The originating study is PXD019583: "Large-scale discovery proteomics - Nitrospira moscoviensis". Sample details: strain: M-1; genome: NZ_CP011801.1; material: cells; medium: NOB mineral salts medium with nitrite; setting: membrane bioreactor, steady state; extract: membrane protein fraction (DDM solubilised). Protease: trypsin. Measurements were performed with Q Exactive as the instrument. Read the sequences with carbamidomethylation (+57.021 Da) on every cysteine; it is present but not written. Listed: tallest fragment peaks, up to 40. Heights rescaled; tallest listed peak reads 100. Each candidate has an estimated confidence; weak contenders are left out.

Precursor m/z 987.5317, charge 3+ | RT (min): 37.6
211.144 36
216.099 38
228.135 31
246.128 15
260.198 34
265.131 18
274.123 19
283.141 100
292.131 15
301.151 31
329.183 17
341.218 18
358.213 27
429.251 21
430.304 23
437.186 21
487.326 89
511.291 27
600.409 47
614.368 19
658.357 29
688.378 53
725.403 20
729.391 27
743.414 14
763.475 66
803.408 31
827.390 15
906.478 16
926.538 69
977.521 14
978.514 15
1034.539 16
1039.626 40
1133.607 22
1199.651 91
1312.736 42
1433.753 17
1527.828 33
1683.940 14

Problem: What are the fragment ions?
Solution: 260.198 (y2); 430.304 (y4); 487.326 (y5); 600.409 (y6); 763.475 (y7); 926.538 (y8); 1039.626 (y9); 1199.651 (y10); 1312.736 (y11); 1527.828 (y13); 301.151 (b3); 511.291 (b5); 658.357 (b6); 729.391 (b7); 1433.753 (b14); 283.141 (b3-H2O); 211.144 (internal PL); 216.099 (internal SQ); 228.135 (internal AGV); 246.128 (internal LC-CO); 274.123 (internal LC); 292.131 (internal YAG); 329.183 (internal SQL); 341.218 (internal IGGI); 358.213 (internal PLF); 429.251 (internal PLFA); 437.186 (internal CLY); 614.368 (internal PLFAGK)

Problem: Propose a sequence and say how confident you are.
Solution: DGKPLFAGKEYAGVSQLCLYYIGGILK
Probability: 0.99

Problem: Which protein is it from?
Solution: Glutamine synthetase (glnA, A0A0K2G9R8), residues 276 to 302.

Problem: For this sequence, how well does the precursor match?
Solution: theoretical_mz=987.5245; error=+7.3 ppm.